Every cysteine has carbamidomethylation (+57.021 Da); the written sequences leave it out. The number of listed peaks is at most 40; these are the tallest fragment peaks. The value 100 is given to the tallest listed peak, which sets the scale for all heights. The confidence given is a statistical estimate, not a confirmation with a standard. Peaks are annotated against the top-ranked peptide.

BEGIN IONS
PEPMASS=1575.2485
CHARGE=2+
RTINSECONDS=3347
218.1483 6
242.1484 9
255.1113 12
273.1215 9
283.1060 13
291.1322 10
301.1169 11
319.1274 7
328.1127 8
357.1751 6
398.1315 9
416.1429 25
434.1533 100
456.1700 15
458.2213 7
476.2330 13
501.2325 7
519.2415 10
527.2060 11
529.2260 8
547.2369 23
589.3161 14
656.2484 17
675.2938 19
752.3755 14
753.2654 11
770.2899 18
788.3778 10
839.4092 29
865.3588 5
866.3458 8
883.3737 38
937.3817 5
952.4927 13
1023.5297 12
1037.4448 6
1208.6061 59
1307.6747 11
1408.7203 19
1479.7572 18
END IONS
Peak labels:
218.1483 y2 +AK
476.2330 y4 +EE
589.3161 y5 +I
752.3755 y6 +Y
839.4092 y7 +S
952.4927 y8 +I
1023.5297 y9 +A
1208.6061 y11 +GQ
1307.6747 y12 +V
1408.7203 y13 +T
1479.7572 y14 +A
319.1274 b2 +(ac)-EF
434.1533 b3 +D
547.2369 b4 +I
675.2938 b5 +Q
788.3778 b6 +I
458.2213 y4-H2O
301.1169 b2-H2O
416.1429 b3-H2O
529.2260 b4-H2O
291.1322 a2
519.2415 a4
242.1484 IQ internal
328.1127 PDD internal
357.1751 DIQ internal
456.1700 PDDQ internal
527.2060 PDDQA internal
656.2484 PDDQAE internal
Proposed peptide: (ac)-EFDIQIPDDQAENIATVGQAISYIEEAK
Reliability: 90%
Elemental formula: C138H213N33O51
Monoisotopic mass: 3148.5088 Da
Precursor error: -8.4 ppm
Source protein: Acyl carrier protein (acpP, A5FKU7)
Residues: 50-77
Order not fixed by the main ion series: E1-F2, P7-I14, G18-Q19, A27-K28

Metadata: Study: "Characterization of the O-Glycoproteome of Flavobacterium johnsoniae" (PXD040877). The sample under study is from Flavobacterium johnsoniae UW101. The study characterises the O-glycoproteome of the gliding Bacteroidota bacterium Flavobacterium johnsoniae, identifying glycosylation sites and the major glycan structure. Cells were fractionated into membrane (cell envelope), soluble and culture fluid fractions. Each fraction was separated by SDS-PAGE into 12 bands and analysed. Experimental condition: strain: UW101; material: soluble fraction; extract: SDS-PAGE gel bands, trypsin digest. Digestion: trypsin. Instrument of acquisition: Orbitrap Fusion Lumos.